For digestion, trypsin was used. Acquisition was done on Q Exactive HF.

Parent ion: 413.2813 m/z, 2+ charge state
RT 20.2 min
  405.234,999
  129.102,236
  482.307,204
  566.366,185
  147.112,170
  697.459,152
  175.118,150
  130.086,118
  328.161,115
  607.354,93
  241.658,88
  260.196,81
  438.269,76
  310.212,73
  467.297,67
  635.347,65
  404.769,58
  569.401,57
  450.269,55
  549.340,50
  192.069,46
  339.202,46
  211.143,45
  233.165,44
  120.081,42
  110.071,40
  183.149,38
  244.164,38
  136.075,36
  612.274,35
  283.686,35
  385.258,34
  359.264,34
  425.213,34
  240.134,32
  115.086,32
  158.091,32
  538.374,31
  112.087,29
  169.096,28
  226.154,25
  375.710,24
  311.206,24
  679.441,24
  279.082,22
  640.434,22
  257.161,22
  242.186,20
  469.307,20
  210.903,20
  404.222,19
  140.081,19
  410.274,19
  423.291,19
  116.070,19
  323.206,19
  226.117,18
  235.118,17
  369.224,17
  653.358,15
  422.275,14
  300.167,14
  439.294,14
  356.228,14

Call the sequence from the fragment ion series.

Taking the precursor at m/z 413.2813 with its charge of 2+, we get a neutral mass of 824.548 Da.

The y ions, taken from the C-terminus, build up from water plus a proton (19.018):
y1 147.112: +128.094 = K
y2 260.196: +113.084 = L/I
y3 359.264: +99.068 = V
y5 569.401: +210.137 = a gap, perhaps L/I + P
y6 640.434: +71.033 = A
y7 697.459: +57.025 = G
End of the y ladder to MH+: 128.10 = K

With a proton (1.007) as the starting point, the b ladder from the N-terminus reads:
b? 257.161: +256.154 = a gap, perhaps K + Q
b? 467.297: +210.136 = a gap, perhaps L/I + P
b? 566.366: +99.069 = V
What is left from the last b ion to MH+ less water: 241.18 = a gap, perhaps K + L/I

Combined: KGA[gap 210.136]VLK. These steps give only the mass of each gap. Mass does not tell L from I, so L stands for either.

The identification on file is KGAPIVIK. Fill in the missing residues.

210.136 Da is PI, whose residues add up to 210.137.
Peptide mass: 824.548 Da (calculated).

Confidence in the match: 99%
Fragment ions:
y1-H2O 129.102
b6 566.366
y1 147.112
y7 697.459
y1-NH3 130.086
y2 260.196
PIV internal 310.212
b5 467.297
precursor-NH3^2 404.769
y5 569.401
b5-NH3 450.269
b6-NH3 549.340
GAPI internal 339.202
b6^2 283.686
y3 359.264
b3-NH3 240.134
a6 538.374
b2-NH3 169.096
y6 640.434
b3 257.161
y2-H2O 242.186
GAP internal 226.117